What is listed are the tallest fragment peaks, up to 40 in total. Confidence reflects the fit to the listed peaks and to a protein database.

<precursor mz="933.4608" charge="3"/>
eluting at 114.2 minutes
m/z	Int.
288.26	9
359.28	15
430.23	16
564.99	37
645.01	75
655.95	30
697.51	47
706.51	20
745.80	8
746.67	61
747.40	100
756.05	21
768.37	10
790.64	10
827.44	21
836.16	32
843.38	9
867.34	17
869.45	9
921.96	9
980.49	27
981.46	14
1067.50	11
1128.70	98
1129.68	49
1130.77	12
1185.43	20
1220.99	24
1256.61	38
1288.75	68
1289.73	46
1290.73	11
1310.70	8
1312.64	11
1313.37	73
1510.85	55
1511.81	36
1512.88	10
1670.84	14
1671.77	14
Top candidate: (tmt)-GYTGC(cam)VLSNETVC(cam)PSTDNALAAIR - very high
Molecular formula: C114[13C]4H193N32[15N]O41S2 | Theoretical neutral mass: 2797.3578 Da | Intensity explained: 62% | Bond coverage: 13 of 23 | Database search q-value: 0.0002 | Protein's organism: Paratrimastix pyriformis | Neutral mass: 2797.361 Da | Order not shown by the fragments: G1-C5, N9-E10, P14-T16, D17-L20
Labelled peaks: y2 = 288.26, y3 = 359.28, y4 = 430.23, y8 = 843.38, y11++ = 564.99, y12 = 1288.75, y12++ = 645.01, b5 = 768.37, b6 = 867.34, b7 = 980.49, b8 = 1067.50, b10 = 1310.70, b10++ = 655.95, b11++ = 706.51, b12 = 1510.85, b12++ = 756.05, b13 = 1670.84, b13++ = 836.16, b20++ = 1185.43, b21++ = 1220.99, b23++ = 1312.64, y11 or b19++ = 1128.70, b7 M+1 = 981.46, y12 M+1 = 1289.73, b12 M+1 = 1511.81, b13 M+1 = 1671.77

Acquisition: organism=Paratrimastix pyriformis. Experimental condition: material: cells; tmt channels: differential centrifugation subcellular fractions (LOPIT). Peptides were produced with trypsin as the protease. Fragmentation: CID; instrument: Orbitrap Fusion. Fragment masses are of low resolution, good to about 0.5 m/z.